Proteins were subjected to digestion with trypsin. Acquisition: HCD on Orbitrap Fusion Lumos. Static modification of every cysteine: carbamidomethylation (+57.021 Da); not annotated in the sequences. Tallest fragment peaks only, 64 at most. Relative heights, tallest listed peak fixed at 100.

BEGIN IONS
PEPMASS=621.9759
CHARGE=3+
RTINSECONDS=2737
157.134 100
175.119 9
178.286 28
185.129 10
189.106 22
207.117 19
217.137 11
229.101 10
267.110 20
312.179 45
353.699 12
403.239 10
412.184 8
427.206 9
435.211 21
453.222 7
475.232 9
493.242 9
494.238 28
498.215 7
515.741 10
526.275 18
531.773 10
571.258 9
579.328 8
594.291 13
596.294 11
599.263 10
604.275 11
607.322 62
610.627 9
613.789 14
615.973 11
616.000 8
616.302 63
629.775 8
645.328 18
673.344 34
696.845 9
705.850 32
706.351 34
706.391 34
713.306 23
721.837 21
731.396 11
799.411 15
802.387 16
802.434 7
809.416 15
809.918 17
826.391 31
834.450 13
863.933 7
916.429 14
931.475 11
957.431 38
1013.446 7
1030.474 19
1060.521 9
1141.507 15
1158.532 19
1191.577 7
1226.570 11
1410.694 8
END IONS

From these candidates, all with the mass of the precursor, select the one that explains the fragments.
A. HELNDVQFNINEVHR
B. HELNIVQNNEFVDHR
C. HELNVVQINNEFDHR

Candidate B. Looking at matched b and y ions, we get 6 for A, 21 for B and 7 for C.

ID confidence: 0.99
Labelled peaks: y1 (175.119), b2 (267.110), y2 (312.179), b6++ (353.699), y3 (427.206), b4 (494.238), y8++ (515.741), y4 (526.275), b9++ (531.773), y9-NH3++ (571.258), a5 (579.328), b10++ (596.294), b5 (607.322), p-H2O+++ (615.973), p-NH3+++ (616.302), y5 (673.344), b6 (706.391), y13++ (799.411), y6 (802.387), b7 (834.450), y14++ (863.933), y7 (916.429), b8-NH3 (931.475), y8-NH3 (1013.446), y8 (1030.474), y9-NH3 (1141.507), y9 (1158.532), b10 (1191.577)